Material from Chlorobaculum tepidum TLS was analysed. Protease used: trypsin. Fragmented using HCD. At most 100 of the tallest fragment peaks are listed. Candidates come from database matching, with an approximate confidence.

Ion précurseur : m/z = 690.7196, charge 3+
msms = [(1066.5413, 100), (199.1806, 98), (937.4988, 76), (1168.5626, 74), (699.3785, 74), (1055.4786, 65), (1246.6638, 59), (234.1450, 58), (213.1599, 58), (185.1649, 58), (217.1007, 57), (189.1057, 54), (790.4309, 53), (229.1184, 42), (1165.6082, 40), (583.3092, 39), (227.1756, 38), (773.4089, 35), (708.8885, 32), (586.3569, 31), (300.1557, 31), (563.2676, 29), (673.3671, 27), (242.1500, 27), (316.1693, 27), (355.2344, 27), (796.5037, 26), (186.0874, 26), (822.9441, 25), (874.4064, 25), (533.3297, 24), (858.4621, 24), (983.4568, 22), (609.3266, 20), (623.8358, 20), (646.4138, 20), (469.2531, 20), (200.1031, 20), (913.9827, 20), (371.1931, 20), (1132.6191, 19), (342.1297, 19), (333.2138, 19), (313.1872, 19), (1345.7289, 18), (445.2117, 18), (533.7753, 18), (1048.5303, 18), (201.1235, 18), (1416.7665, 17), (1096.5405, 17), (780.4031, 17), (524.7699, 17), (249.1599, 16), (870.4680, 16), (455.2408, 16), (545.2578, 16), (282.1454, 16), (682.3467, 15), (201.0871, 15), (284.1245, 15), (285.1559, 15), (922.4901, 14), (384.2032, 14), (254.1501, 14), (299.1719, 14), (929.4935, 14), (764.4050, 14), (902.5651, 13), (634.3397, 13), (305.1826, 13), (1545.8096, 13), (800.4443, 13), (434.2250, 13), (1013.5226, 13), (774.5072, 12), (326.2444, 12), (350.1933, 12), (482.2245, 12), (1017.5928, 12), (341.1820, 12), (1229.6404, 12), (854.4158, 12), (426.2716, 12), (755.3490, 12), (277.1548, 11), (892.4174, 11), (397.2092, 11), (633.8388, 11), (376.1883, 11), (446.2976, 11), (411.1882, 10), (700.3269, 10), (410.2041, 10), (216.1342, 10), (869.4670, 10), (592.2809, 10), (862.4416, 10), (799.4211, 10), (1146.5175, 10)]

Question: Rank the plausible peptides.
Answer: ILQAVEAVNDDQKLSLVSK (99%)

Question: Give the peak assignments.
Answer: 199.1806 a2+ | 216.1342 y2-H2O+ | 227.1756 b2+ | 234.1450 y2+ | 282.1454 int. AVE-H2O | 285.1559 int. AVN | 299.1719 int. QAV | 300.1557 int. AVE | 313.1872 int. LQA | 333.2138 y3+ | 355.2344 b3+ | 371.1931 int. AVEA | 426.2716 b4+ | 446.2976 y4+ | 533.3297 y5+ | 623.8358 y11++ | 646.4138 y6+ | 673.3671 y12++ | 708.8885 y13++ | 764.4050 y14-H2O++ | 773.4089 y14++ | 774.5072 y7+ | 822.9441 y15++ | 858.4621 y16++ | 869.4670 b16++ | 902.5651 y8+ | 913.9827 y17-NH3++ | 922.4901 y17++ | 1017.5928 y9+ | 1132.6191 y10+ | 1229.6404 y11-NH3+ | 1246.6638 y11+ | 1345.7289 y12+ | 1416.7665 y13+ | 1545.8096 y14+

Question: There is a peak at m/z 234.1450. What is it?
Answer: Peak m/z 234.1450 -> y2+: the last 2 residues (SK), charge 1+.

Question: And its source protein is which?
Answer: UDP-glucose 6-dehydrogenase (CT1177, Q8KD77), residues 287 to 305.

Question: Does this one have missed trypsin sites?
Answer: After K13; 1 in total.

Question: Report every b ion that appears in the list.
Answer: b2, b3, b4 and b16.